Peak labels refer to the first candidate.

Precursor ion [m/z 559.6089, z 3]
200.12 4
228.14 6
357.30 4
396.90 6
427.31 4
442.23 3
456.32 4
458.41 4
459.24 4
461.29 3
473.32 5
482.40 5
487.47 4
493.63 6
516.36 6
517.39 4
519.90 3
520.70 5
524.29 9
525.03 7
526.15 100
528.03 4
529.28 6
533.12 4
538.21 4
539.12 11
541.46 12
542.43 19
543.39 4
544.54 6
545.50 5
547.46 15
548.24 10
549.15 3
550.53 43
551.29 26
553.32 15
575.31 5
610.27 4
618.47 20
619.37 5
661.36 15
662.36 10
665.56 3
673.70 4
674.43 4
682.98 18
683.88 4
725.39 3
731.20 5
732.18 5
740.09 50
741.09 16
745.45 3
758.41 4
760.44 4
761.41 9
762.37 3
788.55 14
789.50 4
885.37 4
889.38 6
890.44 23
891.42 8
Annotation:
- y7++, 396.90
- b4+, 442.23
- y8++, 461.29
- y14+++, 526.15
- b5+, 529.28
- y11++, 618.47
- y6+, 661.36
- y12++, 682.98
- y13++, 740.09
- y14++, 788.55
- b8+, 885.37
Best hit: TPNESVQEMGKEVTK
ID confidence: 0.99
Modified residues: none; Backbone bonds with an ion: 8 of 14; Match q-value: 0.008; Observed mass: 1675.805 Da

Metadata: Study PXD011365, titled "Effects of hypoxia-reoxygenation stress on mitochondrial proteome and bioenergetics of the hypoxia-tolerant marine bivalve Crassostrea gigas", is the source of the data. Sampled organism(s): Magallana gigas. Recorded for this sample: material: gill mitochondria; extract: phosphoprotein-enriched mitochondrial proteins. Digestion was done with trypsin. Which fragmentation method? CID. Fragment m/z values are accurate only to about 0.5.